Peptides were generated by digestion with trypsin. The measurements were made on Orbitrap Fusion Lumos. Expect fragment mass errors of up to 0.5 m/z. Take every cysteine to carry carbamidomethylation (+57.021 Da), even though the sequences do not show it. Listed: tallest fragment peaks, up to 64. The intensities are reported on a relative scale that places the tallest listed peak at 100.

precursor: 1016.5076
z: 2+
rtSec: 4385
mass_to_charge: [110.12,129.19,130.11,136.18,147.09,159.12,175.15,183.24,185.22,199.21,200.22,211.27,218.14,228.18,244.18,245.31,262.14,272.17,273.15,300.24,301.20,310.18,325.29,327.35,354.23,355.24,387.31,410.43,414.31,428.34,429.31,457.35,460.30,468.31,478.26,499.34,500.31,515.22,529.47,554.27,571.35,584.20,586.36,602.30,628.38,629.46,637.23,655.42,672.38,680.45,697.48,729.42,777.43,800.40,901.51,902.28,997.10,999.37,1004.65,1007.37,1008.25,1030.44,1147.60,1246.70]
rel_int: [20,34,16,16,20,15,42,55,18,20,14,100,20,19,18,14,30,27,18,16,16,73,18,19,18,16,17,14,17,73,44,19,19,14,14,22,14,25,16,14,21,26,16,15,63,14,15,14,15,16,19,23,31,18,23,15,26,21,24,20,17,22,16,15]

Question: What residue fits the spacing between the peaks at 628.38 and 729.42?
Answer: Subtraction gives 101.04, which matches the residue mass of threonine (T) (101.05).

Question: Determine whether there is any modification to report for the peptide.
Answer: No modification to report.

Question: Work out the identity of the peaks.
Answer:
* 175.15 = y1
* 460.30 = y3
* 628.38 = y5
* 729.42 = y6
* 800.40 = y7
* 1030.44 = y9
* 211.27 = b2
* 310.18 = b3
* 457.35 = b4
* 571.35 = b5
* 672.38 = b6
* 554.27 = b5-NH3
* 655.42 = b6-NH3
* 183.24 = a2
* 901.51 = y8 or b8
* 159.12 = Imm-W
* 629.46 = y5 13C

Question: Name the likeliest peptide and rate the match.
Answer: PLVFNTDNTETATPAWVR
Estimated confidence: near certain, 99%